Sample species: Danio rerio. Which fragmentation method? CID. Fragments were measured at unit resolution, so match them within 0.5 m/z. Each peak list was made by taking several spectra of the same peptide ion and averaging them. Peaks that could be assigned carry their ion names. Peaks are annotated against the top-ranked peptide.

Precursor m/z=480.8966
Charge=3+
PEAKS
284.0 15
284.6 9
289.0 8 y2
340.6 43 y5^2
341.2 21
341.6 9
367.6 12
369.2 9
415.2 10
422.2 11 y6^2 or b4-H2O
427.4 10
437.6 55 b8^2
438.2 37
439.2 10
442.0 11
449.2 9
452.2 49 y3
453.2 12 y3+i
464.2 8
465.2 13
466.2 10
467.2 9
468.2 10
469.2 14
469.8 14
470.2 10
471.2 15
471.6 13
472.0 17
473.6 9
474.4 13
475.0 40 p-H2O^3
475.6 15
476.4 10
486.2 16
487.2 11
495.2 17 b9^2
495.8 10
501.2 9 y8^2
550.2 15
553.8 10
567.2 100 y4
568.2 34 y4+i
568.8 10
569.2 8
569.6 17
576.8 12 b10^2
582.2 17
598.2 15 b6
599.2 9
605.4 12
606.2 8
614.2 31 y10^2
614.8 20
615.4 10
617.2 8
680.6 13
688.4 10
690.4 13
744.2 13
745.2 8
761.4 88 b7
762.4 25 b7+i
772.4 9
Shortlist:
1. VNPETGYIDYNR - very strong, 99%
Mods: none
Intensity explained: 48%
Cleavages seen: 7 of 11
Stretches of unproven order: V1-N2, P3-E4, T5-G6, N11-R12